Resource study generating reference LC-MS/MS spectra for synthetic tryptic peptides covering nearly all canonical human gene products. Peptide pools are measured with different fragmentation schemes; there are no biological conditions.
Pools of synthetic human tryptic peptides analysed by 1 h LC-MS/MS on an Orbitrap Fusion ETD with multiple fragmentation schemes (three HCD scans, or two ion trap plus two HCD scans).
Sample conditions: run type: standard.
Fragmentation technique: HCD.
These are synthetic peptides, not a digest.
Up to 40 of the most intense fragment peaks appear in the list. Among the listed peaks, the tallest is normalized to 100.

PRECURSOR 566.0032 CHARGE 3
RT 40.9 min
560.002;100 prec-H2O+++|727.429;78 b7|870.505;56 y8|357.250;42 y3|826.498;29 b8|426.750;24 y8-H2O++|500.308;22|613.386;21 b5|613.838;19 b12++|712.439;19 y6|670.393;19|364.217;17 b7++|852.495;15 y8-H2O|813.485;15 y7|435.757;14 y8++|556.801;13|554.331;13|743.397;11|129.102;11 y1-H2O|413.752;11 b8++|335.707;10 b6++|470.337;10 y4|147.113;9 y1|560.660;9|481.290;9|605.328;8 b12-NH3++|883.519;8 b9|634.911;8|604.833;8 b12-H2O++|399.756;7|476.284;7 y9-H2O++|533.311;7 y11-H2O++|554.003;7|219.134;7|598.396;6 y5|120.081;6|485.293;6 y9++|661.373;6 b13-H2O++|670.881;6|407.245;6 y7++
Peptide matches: {"RIMVIGGVGTNQLPLK": 0.99}
Elemental formula: C75H134N22O20S
Theoretical neutral mass: 1694.9865 Da
Intensity explained: 80%
Bonds covered: 10 of 15
Precursor neutral mass: 1694.988 Da